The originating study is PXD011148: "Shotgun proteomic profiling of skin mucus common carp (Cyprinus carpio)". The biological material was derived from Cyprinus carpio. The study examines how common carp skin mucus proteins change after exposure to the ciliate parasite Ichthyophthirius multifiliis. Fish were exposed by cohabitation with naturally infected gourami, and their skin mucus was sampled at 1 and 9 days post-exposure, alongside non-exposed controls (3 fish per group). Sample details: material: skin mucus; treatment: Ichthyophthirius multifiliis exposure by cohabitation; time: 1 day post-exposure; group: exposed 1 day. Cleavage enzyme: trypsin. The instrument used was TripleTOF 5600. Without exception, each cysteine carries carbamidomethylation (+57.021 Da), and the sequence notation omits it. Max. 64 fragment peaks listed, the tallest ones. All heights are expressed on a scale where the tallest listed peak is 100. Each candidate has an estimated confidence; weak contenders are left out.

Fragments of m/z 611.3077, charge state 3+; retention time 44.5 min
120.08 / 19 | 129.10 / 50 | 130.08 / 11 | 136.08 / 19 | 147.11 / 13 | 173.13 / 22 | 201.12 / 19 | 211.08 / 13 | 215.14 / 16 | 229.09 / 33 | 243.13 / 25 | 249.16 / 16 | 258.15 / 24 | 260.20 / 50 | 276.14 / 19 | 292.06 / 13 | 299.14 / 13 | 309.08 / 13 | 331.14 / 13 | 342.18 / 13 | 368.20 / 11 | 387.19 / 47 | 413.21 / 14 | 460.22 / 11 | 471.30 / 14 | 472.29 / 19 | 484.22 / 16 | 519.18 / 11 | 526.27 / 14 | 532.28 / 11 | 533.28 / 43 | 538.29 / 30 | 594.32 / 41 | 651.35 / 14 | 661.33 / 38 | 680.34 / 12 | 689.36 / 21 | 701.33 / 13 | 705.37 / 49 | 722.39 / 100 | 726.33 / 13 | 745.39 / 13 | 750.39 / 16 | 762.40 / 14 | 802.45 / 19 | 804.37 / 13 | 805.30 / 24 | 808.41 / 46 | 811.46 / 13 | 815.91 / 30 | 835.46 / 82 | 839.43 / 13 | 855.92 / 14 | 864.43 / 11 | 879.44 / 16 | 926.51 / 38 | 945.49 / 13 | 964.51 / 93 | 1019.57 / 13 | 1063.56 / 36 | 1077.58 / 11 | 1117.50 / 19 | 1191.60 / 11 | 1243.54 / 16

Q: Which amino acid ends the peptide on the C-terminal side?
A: Lysine, K.

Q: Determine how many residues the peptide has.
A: Residue count: 15.

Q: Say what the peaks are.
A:
129.10  y1-H2O
260.20  y2
926.51  y7
1063.56  y8
229.09  b2
538.29  y4
120.08  immonium F
136.08  immonium Y
762.40  y6-NH3
147.11  y1
342.18  int NNL
745.39  y12 2+
211.08  b2-H2O
680.34  y11-NH3 2+
130.08  y1-NH3
532.28  y8 2+
1191.60  y9

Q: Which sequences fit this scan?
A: NNNLNAQHFQIYDLK
Conf.: almost certain, 99%

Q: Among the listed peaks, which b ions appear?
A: b2.

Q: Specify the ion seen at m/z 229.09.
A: The ion observed at m/z 229.09 is b2. It represents the first 2 residues (NN), charge 1+.

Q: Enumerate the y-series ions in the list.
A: y1, y2, y4, y7, y8, y9 and y12.